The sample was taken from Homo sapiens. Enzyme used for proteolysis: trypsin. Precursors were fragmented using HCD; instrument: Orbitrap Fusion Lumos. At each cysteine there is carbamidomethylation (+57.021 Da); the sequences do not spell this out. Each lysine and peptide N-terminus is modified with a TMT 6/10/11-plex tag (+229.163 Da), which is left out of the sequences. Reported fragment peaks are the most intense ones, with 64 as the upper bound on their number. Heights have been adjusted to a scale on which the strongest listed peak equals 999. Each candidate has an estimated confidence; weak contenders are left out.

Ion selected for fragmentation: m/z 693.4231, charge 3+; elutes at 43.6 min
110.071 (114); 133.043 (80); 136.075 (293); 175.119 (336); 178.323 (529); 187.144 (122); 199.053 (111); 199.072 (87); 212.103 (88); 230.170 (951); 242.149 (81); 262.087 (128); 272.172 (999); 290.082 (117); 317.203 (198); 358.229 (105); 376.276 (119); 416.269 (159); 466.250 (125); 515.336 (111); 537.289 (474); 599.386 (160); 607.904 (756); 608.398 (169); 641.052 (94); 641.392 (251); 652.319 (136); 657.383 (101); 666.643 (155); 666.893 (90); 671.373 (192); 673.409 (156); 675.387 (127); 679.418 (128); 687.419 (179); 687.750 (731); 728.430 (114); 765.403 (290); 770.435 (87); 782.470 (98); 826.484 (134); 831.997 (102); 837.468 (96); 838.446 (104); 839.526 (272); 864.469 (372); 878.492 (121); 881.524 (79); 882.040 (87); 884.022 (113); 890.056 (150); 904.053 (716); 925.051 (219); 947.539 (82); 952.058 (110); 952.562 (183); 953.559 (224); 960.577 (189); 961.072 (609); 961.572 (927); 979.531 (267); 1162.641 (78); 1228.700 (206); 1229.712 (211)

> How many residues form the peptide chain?
Length: 12 residues.

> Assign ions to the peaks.
175.119: y1
230.170: cleaved tag
272.172: y2
317.203: b1
416.269: b2
515.336: b3
599.386: y6-NH3 2+
607.904: y6 2+
687.419: prec-H2O 3+
687.750: prec-NH3 3+
782.470: y9 2+
831.997: y10 2+
839.526: b9 2+
864.469: b6
881.524: y11 2+
904.053: b10 2+
952.562: b11 2+

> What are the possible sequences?
SVVSFDKVKEPR
How sure: high

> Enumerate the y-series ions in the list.
y1, y2, y6, y9, y10 and y11.

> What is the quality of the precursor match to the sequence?
Referenced to the computed m/z of 693.4241, the error is -1.4 ppm.